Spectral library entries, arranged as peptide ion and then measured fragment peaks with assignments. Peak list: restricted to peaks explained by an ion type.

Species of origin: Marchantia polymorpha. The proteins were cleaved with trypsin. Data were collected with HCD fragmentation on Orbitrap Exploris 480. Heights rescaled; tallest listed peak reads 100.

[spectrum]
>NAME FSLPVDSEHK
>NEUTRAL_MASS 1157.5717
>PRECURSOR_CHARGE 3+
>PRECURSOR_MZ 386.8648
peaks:
peak 120.081 / 100 "imm F"
peak 129.102 / 7 "y1-18"
peak 130.086 / 5 "y1-17"
peak 147.113 / 8 "y1"
peak 169.133 / 17 "int PV-28"
peak 173.128 / 25 "int SL-28"
peak 183.149 / 1 "int LP-28"
peak 197.128 / 6 "int PV"
peak 201.123 / 4 "int SL"
peak 207.112 / 10 "y3^2+"
peak 211.144 / 2 "int LP"
peak 217.097 / 3 "b2-18"
peak 235.107 / 4 "b2"
peak 249.097 / 1 "int EH-18"
peak 250.626 / 2 "y4^2+"
peak 266.161 / 6 "y2-18"
peak 267.108 / 2 "int EH"
peak 284.171 / 13 "y2"
peak 312.155 / 5 "int PVD"
peak 330.181 / 7 "b3-18"
peak 354.140 / 3 "int SEH"
peak 395.202 / 2 "y3-18"
peak 397.195 / 4 "y7-18^2+"
peak 399.187 / 2 "int PVDS"
peak 406.200 / 25 "y7^2+"
peak 413.214 / 2 "y3"
peak 427.234 / 1 "b4-18"
peak 445.246 / 2 "b4"
peak 469.167 / 5 "int DSEH"
peak 500.245 / 8 "y4"
peak 528.228 / 3 "int PVDSE"
peak 597.263 / 5 "y5-18"
peak 615.272 / 21 "y5"
peak 665.288 / 4 "int PVDSEH"
peak 696.332 / 2 "y6-18"
peak 714.340 / 14 "y6"
peak 793.378 / 2 "y7-18"
peak 811.392 / 16 "y7"
How sure: 99%

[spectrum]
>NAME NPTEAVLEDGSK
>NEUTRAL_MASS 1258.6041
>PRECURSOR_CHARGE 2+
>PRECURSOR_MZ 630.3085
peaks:
peak 129.102 / 48 "y1-18"
peak 130.086 / 24 "y1-17"
peak 147.113 / 46 "y1"
peak 171.112 / 14 "int AV"
peak 184.108 / 22 "a2"
peak 195.076 / 31 "b2-17"
peak 199.107 / 14 "int PT"
peak 203.102 / 11 "int TE-28"
peak 212.103 / 43 "b2"
peak 231.097 / 13 "int TE"
peak 291.166 / 46 "y3"
peak 295.140 / 13 "b3-18"
peak 296.124 / 17 "b3-17"
peak 302.134 / 10 "int TEA"
peak 313.150 / 10 "b3"
peak 399.187 / 8 "int PTEA"
peak 406.194 / 36 "y4"
peak 424.182 / 8 "b4-18"
peak 425.164 / 12 "b4-17"
peak 496.201 / 10 "b5-17"
peak 517.222 / 12 "y5-18"
peak 535.235 / 41 "y5"
peak 573.287 / 17 "y11^2+"
peak 648.319 / 100 "y6"
peak 729.381 / 9 "y7-18"
peak 747.387 / 58 "y7"
peak 818.424 / 86 "y8"
peak 929.455 / 20 "y9-18"
peak 947.466 / 71 "y9"
peak 1048.514 / 54 "y10"
How sure: 99%